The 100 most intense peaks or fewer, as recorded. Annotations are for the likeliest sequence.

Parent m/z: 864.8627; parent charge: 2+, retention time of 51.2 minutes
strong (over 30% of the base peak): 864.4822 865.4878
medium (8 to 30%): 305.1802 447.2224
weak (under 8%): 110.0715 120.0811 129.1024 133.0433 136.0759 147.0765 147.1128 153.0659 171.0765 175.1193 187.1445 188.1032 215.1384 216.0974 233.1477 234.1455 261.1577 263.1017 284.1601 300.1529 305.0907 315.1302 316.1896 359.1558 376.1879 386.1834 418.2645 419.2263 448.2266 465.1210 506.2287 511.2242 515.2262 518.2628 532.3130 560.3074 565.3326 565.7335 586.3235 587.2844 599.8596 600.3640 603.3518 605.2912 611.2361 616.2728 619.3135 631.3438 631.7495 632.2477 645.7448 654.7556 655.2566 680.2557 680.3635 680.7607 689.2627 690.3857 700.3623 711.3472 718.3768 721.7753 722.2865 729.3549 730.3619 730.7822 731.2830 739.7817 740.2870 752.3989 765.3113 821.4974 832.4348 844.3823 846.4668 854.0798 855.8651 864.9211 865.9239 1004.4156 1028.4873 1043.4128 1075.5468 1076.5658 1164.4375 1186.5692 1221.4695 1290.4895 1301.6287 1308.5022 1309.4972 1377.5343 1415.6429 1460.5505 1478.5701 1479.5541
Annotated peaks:
* 233.1477 = y2
* 386.1834 = b3
* 515.2262 = b4
* 616.2728 = b5
* 729.3549 = b6
* 844.3823 = b7
* 1004.4156 = b8
* 1164.4375 = b9
* 1221.4695 = b10
* 611.2361 = b10++
* 1308.5022 = b11
* 654.7556 = b11++
* 215.1384 = y2-H2O
* 316.1896 = y3-H2O
* 711.3472 = b6-H2O
* 1290.4895 = b11-H2O
* 645.7448 = b11-H2O++
* 1377.5343 = b12-H2O
* 689.2627 = b12-H2O++
* 1478.5701 = b13-H2O
* 739.7817 = b13-H2O++
* 855.8651 = parent-H2O++
* 305.0907 = int. C[Carbamidomethyl]GS
* 465.1210 = int. C[Carbamidomethyl]C[Carbamidomethyl]GS
* 110.0715 = immonium H
* 120.0811 = immonium F
* 133.0433 = immonium C(cam)
* 655.2566 = b11++ 13C
* 730.3619 = b6 13C
* 740.2870 = b13-H2O++ 13C
* 1309.4972 = b11 13C
Best candidate: TFHETLDC[Carbamidomethyl]C[Carbamidomethyl]GSSTLT
Confidence: very high
Modifications: carbamidomethylation on C8 and carbamidomethylation on C9
Molecular formula: C70H109N19O28S2
Calculated mass: 1727.7131 Da
Error: -1.3 ppm
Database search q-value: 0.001
From protein: CD81 antigen (CD81, P60033)
Location: 149-163
Species: Homo sapiens
Termini: one end was not made by the enzyme

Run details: Sample origin: Homo sapiens. Conditions of this sample: material: cells; treatment: bait: FLAG-S-USP46; extract: tandem affinity purification (anti-FLAG then S-protein). Protein digestion was performed with trypsin. The mass spectrometer used was Q Exactive, with HCD as the fragmentation method.